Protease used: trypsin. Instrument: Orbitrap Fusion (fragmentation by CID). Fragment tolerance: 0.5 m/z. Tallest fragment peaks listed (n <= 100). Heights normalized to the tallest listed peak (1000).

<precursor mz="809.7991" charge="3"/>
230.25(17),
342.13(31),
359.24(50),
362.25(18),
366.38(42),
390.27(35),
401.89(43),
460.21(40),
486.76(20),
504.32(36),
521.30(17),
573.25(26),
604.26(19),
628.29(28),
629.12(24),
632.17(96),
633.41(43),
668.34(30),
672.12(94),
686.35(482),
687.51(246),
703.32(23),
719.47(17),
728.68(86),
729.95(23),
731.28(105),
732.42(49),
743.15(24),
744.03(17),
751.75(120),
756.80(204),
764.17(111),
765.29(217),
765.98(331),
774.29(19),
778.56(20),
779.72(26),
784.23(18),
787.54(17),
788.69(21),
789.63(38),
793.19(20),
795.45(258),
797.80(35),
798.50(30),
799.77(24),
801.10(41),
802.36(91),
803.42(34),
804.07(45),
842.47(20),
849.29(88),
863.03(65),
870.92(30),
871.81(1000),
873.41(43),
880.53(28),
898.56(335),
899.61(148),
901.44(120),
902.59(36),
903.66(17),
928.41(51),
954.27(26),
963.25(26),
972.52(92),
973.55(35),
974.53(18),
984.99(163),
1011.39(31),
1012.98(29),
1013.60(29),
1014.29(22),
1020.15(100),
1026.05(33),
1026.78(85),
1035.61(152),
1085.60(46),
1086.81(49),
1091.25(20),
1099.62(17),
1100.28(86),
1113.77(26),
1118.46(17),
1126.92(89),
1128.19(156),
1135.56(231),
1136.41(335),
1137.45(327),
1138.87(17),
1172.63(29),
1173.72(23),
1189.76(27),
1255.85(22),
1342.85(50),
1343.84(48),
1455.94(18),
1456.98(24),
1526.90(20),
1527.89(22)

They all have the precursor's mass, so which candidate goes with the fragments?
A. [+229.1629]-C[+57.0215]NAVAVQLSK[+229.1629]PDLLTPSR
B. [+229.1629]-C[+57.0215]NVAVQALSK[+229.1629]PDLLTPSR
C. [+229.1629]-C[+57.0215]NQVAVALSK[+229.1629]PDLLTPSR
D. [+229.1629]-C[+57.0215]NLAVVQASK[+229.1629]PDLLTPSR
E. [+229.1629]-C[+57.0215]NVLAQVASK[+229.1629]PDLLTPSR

Best fit: C
Count the b and y ions that match: 24 for A, 26 for B, 30 for C, 23 for D and 23 for E.

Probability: 99%
Ion assignments: y3-NH3 342.13; y3 359.24; b1 390.27; y4 460.21; b2 504.32; y5 573.25; y9++ 628.29; b3 632.17; y6-H2O 668.34; y10++ 672.12; y6 686.35; y6 13C 687.51; a4 703.32; y11++ 728.68; b4 731.28; b4 13C 732.42; b10-H2O++ or b10-NH3++ 756.80; y12++ 764.17; b10++ 765.29; b5 802.36; b5 13C 803.42; y14++ 849.29; b12++ 871.81; a6 873.41; y8-H2O 880.53; y15++ or y8 898.56; b6 901.44; b6 13C 902.59; b7 972.52; b7 13C 973.55; b14++ 984.99; b15-H2O++ 1026.05; b8 1085.60; b17++ 1126.92; b9 1172.63; b9 13C 1173.72; y9 1255.85; y10 1342.85; y10 13C 1343.84; y12 1526.90; y12 13C 1527.89